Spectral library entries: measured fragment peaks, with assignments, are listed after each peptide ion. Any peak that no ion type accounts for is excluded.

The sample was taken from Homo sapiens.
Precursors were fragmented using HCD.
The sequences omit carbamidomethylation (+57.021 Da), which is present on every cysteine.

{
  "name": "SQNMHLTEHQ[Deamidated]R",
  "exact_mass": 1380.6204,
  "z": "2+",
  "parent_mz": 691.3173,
  "peak_mz": [110.072, 158.093, 175.120, 199.072, 216.098, 330.142, 441.222, 452.222, 461.235, 570.259, 583.776, 598.239, 671.315, 711.317, 784.395, 921.457],
  "relInt": [19, 14, 99, 18, 83, 24, 39, 11, 24, 24, 21, 20, 83, 27, 100, 95],
  "ion": ["immonium H", "y1-NH3", "y1", "b2-NH3", "b2", "b3", "y3", "y7-H2O(2+)", "y7(2+)", "y4", "y9(2+)", "b5", "y5", "b6", "y6", "y7"]
}
Est. probability: 99%